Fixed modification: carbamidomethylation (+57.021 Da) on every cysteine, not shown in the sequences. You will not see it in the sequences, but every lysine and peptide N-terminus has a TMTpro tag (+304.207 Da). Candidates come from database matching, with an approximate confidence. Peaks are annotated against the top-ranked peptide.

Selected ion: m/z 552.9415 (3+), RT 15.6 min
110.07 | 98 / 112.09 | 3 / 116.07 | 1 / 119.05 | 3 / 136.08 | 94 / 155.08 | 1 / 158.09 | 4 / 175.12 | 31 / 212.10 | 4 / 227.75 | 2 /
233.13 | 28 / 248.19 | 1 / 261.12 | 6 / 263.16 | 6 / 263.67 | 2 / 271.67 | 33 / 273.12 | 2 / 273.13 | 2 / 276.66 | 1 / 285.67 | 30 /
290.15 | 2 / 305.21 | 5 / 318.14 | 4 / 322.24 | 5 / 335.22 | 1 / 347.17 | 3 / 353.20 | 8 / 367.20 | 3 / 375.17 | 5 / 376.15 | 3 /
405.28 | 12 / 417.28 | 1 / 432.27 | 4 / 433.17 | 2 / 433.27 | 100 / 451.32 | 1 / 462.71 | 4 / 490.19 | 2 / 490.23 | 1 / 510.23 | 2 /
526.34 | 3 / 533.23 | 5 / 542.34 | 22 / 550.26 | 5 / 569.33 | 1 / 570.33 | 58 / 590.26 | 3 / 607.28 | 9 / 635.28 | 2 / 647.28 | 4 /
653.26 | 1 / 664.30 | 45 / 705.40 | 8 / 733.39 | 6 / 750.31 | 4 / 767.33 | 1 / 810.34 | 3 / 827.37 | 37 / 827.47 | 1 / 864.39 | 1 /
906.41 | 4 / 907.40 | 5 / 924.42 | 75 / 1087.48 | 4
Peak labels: 110.07 = H immonium; 112.09 = R-NH3 immonium; 136.08 = Y immonium; 155.08 = internal GP; 158.09 = y1-NH3+; 175.12 = y1+; 212.10 = internal GGP; 233.13 = internal YP-CO; 261.12 = internal YP; 273.12 = y2-NH3+; 276.66 = b2-H2O++; 285.67 = b2++; 290.15 = y2+; 305.21 = whole tag; 318.14 = internal PYG; 367.20 = b3++; 375.17 = internal PYGG; 376.15 = internal PYD; 405.28 = a1+; 433.17 = internal GPYD; 433.27 = b1+; 462.71 = y8++; 533.23 = y4-NH3+; 542.34 = a2+; 550.26 = y4+; 570.33 = b2+; 590.26 = y5-NH3+; 607.28 = y5+; 635.28 = internal PYGGPY; 647.28 = y6-NH3+; 664.30 = y6+; 705.40 = a3+; 733.39 = b3+; 810.34 = y7-NH3+; 827.37 = y7+; 906.41 = y8-H2O+; 907.40 = y8-NH3+; 924.42 = y8+; 1087.48 = y9+
Sequence: QHYPYGGPYDR, probability 99%
PTMs: only the fixed ones; Elemental formula: C70[13C]7H106N18[15N]2O21; Calculated mass: 1655.8017 Da; Explained intensity: 89%; From protein: AT-rich interactive domain-containing protein 1A (ARID1A, O14497); Residues: 1277-1287; Neutral mass: 1655.803 Da

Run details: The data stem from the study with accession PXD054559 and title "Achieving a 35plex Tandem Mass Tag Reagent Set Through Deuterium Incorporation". This one is from Homo sapiens. Sample details: material: cells. The protease here was trypsin. How were the ions fragmented? By HCD.